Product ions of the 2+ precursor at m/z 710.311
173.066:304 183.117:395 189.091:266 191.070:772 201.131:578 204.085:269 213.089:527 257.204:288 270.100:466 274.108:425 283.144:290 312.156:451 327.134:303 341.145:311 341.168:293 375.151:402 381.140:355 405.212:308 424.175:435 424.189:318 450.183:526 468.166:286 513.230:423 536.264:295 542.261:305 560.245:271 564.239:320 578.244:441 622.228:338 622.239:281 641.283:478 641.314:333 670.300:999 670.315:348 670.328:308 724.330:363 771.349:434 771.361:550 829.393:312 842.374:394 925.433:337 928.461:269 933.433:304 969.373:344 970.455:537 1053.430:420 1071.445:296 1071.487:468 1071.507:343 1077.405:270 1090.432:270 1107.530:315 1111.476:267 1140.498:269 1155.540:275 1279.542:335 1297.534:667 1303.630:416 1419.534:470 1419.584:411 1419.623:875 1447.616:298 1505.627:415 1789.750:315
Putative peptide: ISEPDGATAQTSADG
Confidence: confident
Mods: none; Molecular formula: C56H90N16O27; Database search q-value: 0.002; Protein match: Melanoma-associated antigen D1 (MAGED1, Q9Y5V3); Location: 218-232; Organism: Homo sapiens; Measured neutral mass: 1418.607 Da
Annotation: b(2)-H2O 183.117 | y(2) 191.070 | b(2) 201.131 | internal SAD 274.108 | b(3)-H2O 312.156 | internal PDGA 341.145 | internal TSAD 375.151 | y(5) 450.183 | internal PDGATA 513.230 | b(5) 542.261 | y(6)-H2O 560.245 | y(6) 578.244 | b(7) 670.300 | b(8) 771.349 | b(9) 842.374 | b(10) 970.455 | b(11) 1071.487 | y(12) 1090.432 | b(12)-H2O 1140.498 | precursor 1419.623

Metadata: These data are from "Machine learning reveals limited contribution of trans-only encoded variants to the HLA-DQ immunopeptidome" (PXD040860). The biological source of the sample is Homo sapiens. The sample: run type: fraction series; strain: IHW09090; material: HLA-homozygous B lymphoblastoid cells; medium: RPMI with 15% fetal bovine serum and sodium pyruvate; extract: HLA-DQ-bound peptides (SPVL3 antibody affinity eluate); fraction: RP-HPLC fraction 15. The peptides under study were measured in the absence of a protease digestion step. Data were collected on TripleTOF 5600.